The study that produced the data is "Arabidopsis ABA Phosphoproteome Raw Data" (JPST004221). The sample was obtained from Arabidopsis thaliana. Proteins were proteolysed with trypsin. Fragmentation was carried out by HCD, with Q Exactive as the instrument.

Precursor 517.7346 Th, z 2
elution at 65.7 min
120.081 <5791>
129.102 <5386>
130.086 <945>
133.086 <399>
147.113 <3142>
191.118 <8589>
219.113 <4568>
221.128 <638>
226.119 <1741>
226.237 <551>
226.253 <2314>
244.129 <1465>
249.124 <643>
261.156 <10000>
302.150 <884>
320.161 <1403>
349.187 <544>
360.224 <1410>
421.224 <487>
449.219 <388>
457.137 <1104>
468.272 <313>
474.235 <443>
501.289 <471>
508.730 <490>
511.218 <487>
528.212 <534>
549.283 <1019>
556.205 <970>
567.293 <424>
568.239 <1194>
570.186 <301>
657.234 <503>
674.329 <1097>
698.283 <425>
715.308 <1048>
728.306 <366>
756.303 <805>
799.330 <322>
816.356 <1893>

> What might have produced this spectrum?
* AFTFGC(triox)VNK (prob. 0.90)

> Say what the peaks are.
120.081 [immonium F], 129.102 [y1-H2O], 130.086 [y1-NH3], 147.113 [y1], 191.118 [a2], 219.113 [b2], 221.128 [int(FT-CO)], 244.129 [y2-NH3], 249.124 [int(FT)], 261.156 [y2], 302.150 [b3-H2O], 320.161 [b3], 360.224 [y3], 449.219 [b4-H2O], 457.137 [int(TFGC(triox))], 508.730 [precursor-H2O++], 511.218 [y4], 568.239 [y5], 657.234 [b6-H2O], 698.283 [y6-NH3], 715.308 [y6], 756.303 [b7-H2O], 799.330 [y7-NH3], 816.356 [y7]

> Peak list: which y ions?
y1, y2, y3, y4, y5, y6 and y7.